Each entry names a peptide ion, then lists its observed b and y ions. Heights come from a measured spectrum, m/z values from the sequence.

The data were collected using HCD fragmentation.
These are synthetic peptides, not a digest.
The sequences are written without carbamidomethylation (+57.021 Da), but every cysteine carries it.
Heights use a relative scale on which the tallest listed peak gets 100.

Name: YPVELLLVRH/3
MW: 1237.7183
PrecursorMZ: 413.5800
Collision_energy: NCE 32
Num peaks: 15
156.077 40 y1
261.123 14 b2
262.669 9 y4 2+
312.178 25 y2
360.192 7 b3
375.753 7 y6 2+
411.246 88 y3
489.234 26 b4
489.808 9 y8 2+
524.330 100 y4
602.318 8 b5
637.414 50 y5
750.498 43 y6
879.541 62 y7
978.609 17 y8

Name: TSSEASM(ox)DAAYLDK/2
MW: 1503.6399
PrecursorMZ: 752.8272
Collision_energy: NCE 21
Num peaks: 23
147.113 12 y1
189.087 19 b2
262.140 44 y2
375.224 50 y3
405.162 25 b4
476.199 31 b5
538.287 44 y4
609.324 19 y5
615.271 6 y11 2+
658.787 100 y12 2+
680.361 12 y6
702.303 12 y13 2+
795.388 25 y7
896.330 6 b9
942.424 19 y8
967.367 19 b10
1029.456 88 y9
1100.493 62 y10
1130.431 19 b11
1229.535 19 y11
1243.515 12 b12
1316.568 25 y12
1358.542 6 b13

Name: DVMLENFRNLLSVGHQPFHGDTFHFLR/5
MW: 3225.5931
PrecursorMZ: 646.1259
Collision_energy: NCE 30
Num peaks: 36
175.119 24 y1
215.103 100 b2
218.139 10 y3 2+
286.669 12 y4 2+
288.203 4 y2
346.143 27 b3
360.203 3 y5 2+
410.727 10 y6 2+
435.271 16 y3
459.227 3 b4
496.751 16 y8 2+
546.936 21 y13 3+
565.281 33 y9 2+
565.943 18 y14 3+
572.330 21 y4
598.966 4 y15 3+
627.976 33 y16 3+
638.815 4 y10 2+
665.671 15 y17 3+
687.341 85 y11 2+
716.866 18 b12 2+
719.399 12 y5
741.380 4 y19 3+
751.370 4 y12 2+
819.900 13 y13 2+
848.411 46 y14 2+
880.451 12 y22 3+
897.945 15 y15 2+
923.465 42 y23 3+
935.473 7 y7
941.461 63 y16 2+
961.160 18 y24 3+
992.495 37 y8
998.003 4 y17 2+
1129.554 12 y9
1373.675 22 y11